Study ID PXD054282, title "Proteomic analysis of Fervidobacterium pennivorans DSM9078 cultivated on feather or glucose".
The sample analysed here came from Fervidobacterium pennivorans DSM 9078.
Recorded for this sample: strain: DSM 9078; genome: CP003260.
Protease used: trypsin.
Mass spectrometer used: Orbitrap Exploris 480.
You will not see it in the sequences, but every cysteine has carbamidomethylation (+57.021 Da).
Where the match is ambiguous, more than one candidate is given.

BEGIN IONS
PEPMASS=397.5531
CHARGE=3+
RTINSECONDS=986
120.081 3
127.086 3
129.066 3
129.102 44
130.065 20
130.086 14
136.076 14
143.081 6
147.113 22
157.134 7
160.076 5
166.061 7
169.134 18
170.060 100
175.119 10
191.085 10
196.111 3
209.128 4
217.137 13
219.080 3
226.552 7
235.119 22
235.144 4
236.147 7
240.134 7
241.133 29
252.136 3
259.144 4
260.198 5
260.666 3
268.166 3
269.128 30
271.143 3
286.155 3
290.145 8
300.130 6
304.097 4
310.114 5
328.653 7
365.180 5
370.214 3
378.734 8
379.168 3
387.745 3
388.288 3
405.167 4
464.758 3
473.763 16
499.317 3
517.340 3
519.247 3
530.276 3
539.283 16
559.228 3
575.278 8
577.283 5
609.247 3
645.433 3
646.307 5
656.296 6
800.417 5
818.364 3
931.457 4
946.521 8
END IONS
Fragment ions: 147.113 (y1 +K), 260.198 (y2 +I), 388.288 (y3 +K), 517.340 (y4 +E), 645.433 (y5 +K), 387.745 (y6++ +E), 946.521 (y8 +GD), 473.763 (y8++), 539.283 (y9++ +M), 931.457 (b8), 129.102 (y1-H2O), 130.086 (y1-NH3), 499.317 (y4-H2O), 378.734 (y6-H2O++), 464.758 (y8-H2O++), 530.276 (y9-H2O++), 328.653 (b6-H2O++), 217.137 (a2), 304.097 (internal MGD)
Peptide call: IMGDEKEKIK
Assignment confidence: 99%
Elemental formula: C51H91N13O17S | Theoretical neutral mass: 1189.6377 Da | Precursor error: -0.2 ppm | Bonds covered: 8 of 9 | Protein: ATPase with chaperone activity, ATP-binding subunit (Ferpe_0227, H9UA35) | Observed mass: 1189.637 Da